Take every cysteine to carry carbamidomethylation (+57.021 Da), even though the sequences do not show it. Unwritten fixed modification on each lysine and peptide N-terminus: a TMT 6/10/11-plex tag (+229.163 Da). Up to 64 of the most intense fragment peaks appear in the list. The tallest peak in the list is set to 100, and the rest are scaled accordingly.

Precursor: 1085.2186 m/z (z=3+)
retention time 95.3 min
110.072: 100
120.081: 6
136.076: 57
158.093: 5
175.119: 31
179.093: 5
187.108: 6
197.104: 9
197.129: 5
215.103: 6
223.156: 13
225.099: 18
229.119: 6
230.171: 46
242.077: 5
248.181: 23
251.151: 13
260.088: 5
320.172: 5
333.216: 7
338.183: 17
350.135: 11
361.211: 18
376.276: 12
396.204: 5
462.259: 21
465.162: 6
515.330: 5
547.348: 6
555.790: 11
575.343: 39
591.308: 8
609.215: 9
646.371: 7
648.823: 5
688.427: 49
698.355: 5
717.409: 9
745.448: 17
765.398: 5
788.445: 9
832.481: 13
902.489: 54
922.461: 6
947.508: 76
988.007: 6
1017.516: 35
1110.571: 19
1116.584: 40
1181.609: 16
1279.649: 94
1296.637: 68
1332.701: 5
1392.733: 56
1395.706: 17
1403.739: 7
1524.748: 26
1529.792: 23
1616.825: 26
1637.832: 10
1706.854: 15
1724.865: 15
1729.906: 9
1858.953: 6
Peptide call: MTLLGSDYADVELSHLYVDNAAMQLVR
Estimated probability: 0.99
Could also be: none
Mods: only the fixed ones | Precursor error: -0.7 ppm | Cleavages seen: 24 of 26 | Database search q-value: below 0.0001 | Source protein: 3-isopropylmalate dehydrogenase (leuB, Q31N34) | Measured neutral mass: 3252.634 Da
Ions assigned: {"immonium H": 110.072, "y11": 1279.649, "b7": 947.508, "b10": 1296.637, "immonium Y": 136.076, "y12": 1392.733, "y8": 902.489, "b4": 688.427, "whole tag": 230.171, "y10": 1116.584, "b3": 575.343, "y9": 1017.516, "y1": 175.119, "b12": 1524.748, "y14": 1616.825, "y13": 1529.792, "b2": 462.259, "b8": 1110.571, "b1": 361.211, "SH internal": 225.099, "LSH internal": 338.183, "b11": 1395.706, "b5": 745.448, "b9": 1181.609, "b14-H2O": 1706.854, "b14": 1724.865, "b6": 832.481, "HL-CO internal": 223.156, "HL internal": 251.151, "DYA internal": 350.135, "b13": 1637.832, "SH-CO internal": 197.104, "y15": 1729.906, "y7": 788.445, "y6": 717.409, "a1": 333.216, "y5": 646.371, "b15-H2O++": 922.461, "DV internal": 215.103, "y16": 1858.953, "b16++": 988.007, "DYAD internal": 465.162, "DV-CO internal": 187.108, "a3": 547.348, "VE internal": 229.119, "y4": 515.330, "y1-NH3": 158.093, "LSH-H2O internal": 320.172, "y13++": 765.398, "GSD-H2O internal": 242.077, "GSD internal": 260.088}

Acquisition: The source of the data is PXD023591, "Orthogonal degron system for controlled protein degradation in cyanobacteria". Organism: Synechococcus elongatus PCC 7942 = FACHB-805. The sample: strain: PCC 7942; method: TMT labelling, nanoLC-MS/MS Q Exactive HF-X, HCD DDA; mixed conditions: uninduced, 2 h induced, 4 h induced degron system (3 replicates each). Digestion: trypsin.